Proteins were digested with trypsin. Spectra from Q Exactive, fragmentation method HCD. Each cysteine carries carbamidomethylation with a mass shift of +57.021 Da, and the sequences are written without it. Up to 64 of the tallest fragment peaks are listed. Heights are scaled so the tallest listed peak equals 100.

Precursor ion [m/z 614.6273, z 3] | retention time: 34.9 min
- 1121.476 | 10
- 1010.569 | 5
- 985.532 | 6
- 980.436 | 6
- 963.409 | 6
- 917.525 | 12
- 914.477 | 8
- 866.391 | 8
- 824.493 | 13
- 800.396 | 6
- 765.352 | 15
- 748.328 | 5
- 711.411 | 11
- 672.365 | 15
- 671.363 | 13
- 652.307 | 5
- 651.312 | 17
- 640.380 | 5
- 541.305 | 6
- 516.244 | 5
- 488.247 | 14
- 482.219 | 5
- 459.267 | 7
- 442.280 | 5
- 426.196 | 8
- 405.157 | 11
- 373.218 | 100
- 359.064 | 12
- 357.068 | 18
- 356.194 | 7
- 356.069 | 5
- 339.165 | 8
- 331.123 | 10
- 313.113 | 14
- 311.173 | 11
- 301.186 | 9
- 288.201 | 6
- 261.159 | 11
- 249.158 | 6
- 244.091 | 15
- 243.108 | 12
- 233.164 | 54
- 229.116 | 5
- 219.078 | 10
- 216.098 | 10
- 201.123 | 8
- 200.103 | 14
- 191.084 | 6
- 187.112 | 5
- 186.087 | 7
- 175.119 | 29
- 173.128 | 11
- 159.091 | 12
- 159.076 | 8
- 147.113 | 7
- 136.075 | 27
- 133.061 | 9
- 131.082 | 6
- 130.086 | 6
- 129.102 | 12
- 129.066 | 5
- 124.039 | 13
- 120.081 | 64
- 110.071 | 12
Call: FIDQSISANTNYDPTR 99%
Monoisotopic mass: 1840.8592 Da
Precursor error: +0.5 ppm
Matched intensity: 59%
Bonds covered: 8 of 15
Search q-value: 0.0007
Precursor neutral mass: 1840.860 Da
Explained peaks: 120.081 is imm(F), 131.082 is internal SA-CO, 136.075 is imm(Y), 159.076 is internal SA, 173.128 is internal SI-CO, 175.119 is y(1), 186.087 is internal AN, 187.112 is y(3)(2+), 201.123 is internal SI, 216.098 is internal QS, 229.116 is internal ID, 233.164 is a(2), 244.091 is internal DQ, 261.159 is b(2), 313.113 is internal DQS-H2O, 331.123 is internal DQS, 356.194 is y(3)-NH3, 373.218 is y(3), 482.219 is y(8)-NH3(2+), 488.247 is y(4), 651.312 is y(5), 748.328 is y(6)-NH3, 765.352 is y(6), 866.391 is y(7), 963.409 is y(8)-NH3, 980.436 is y(8), 1121.476 is y(10)-NH3